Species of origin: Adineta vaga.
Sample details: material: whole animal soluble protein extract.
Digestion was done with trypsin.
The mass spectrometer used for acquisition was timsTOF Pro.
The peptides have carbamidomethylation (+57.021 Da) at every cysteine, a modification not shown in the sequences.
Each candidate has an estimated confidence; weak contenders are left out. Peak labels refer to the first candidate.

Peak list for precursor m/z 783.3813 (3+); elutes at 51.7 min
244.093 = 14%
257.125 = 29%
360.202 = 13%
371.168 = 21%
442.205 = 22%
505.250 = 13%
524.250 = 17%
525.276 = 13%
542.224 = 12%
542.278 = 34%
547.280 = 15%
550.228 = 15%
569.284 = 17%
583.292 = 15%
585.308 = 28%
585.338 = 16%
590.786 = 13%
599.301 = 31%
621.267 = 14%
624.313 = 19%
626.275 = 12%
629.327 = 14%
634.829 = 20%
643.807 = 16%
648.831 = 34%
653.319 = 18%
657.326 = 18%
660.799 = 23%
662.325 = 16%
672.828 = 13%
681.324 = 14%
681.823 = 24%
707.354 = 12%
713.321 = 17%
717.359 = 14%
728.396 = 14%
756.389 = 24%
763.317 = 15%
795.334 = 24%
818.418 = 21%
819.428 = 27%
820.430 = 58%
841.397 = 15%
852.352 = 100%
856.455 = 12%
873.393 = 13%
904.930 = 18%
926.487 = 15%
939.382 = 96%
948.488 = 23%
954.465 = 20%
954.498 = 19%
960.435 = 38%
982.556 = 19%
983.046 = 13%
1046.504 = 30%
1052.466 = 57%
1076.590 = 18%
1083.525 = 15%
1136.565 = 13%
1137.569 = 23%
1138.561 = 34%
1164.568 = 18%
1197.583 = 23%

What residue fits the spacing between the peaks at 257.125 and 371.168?
Observed 114.043, residue mass 114.043, matched to asparagine (N).

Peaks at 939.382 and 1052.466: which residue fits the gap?
The step is 113.084; leucine or isoleucine (L/I) has residue mass 113.084 and matches it.

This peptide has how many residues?
23 amino acid residues.

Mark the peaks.
550.228 y4, 621.267 y5 +A, 795.334 y7 +SS, 852.352 y8 +G, 939.382 y9 +S, 1052.466 y10 +I, 1046.504 y20^2, 257.125 b3 +NAA, 371.168 b4 +N, 442.205 b5 +A, 713.321 b8 +VGD, 954.498 b10 +KI, 1197.583 b12 +NE, 599.301 b12^2, 648.831 b13^2 +V, 524.250 b6-NH3, 590.786 b12-NH3^2, 244.093 internal NE

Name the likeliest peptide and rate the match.
NAANAVGDKINEVISGSSAECNK
Assignment confidence: near certain
Next best: n/a